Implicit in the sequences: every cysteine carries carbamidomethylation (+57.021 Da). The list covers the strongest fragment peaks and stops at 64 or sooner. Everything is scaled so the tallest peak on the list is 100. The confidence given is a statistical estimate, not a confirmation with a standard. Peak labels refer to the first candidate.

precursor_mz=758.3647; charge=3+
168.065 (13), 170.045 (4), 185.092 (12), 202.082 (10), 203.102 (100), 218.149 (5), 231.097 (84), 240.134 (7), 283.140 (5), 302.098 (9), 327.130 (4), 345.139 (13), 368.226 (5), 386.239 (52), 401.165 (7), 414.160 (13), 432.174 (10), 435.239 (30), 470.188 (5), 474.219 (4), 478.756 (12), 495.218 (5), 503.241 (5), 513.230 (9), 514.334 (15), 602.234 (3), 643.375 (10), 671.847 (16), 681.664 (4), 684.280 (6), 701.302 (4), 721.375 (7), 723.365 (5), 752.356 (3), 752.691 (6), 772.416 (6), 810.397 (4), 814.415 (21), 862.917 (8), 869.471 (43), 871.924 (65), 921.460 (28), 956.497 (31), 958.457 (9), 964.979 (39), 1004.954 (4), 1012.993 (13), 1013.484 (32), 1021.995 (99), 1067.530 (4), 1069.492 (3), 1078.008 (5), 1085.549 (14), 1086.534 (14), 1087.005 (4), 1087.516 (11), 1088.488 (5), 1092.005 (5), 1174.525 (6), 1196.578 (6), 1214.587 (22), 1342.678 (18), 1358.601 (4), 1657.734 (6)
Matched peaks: 218.149 [y2 +AK]; 386.239 [y4 +PA]; 514.334 [y5 +K]; 643.375 [y6 +E]; 772.416 [y7 +E]; 869.471 [y8 +P]; 435.239 [y8^2]; 956.497 [y9 +S]; 478.756 [y9^2]; 1085.549 [y10 +E]; 1214.587 [y11 +E]; 1342.678 [y12 +K]; 671.847 [y12^2]; 721.375 [y13^2 +V]; 814.415 [y15^2 +DA]; 871.924 [y16^2 +D]; 921.460 [y17^2 +V]; 964.979 [y18^2 +S]; 1021.995 [y19^2 +N]; 681.664 [y19^3]; 1086.534 [y20^2 +E]; 231.097 [b2 +TE]; 345.139 [b3 +N]; 432.174 [b4 +S]; 368.226 [y4-H2O]; 1067.530 [y10-H2O]; 1196.578 [y11-H2O]; 862.917 [y16-H2O^2]; 1012.993 [y19-H2O^2]; 1013.484 [y19-NH3^2]; 1078.008 [y20-NH3^2]; 327.130 [b3-H2O]; 414.160 [b4-H2O]; 513.230 [b5-H2O]; 203.102 [a2]; 752.356 [p-H2O^3]; 752.691 [p-NH3^3]; 185.092 [internal SP]; 202.082 [internal NS]; 240.134 [internal PAA]; 302.098 [internal DDA]; 401.165 [internal VDDA]; 474.219 [internal KEES]
Best candidate: TENSVDDAVKEESPEEKPAAK
ID confidence: 0.99
Also possible: none found
PTMs: none
Calculated mass: 2272.0707 Da
Error: +0.7 ppm
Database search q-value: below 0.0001
Precursor neutral mass: 2272.072 Da
Order taken from the database: D7-A8, P18-A19, A20-K21

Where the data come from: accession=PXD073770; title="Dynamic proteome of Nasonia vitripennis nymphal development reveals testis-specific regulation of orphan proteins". Sample source (organism): Nasonia vitripennis. Enzyme: trypsin. Tandem mass spectra were obtained on Q Exactive HF.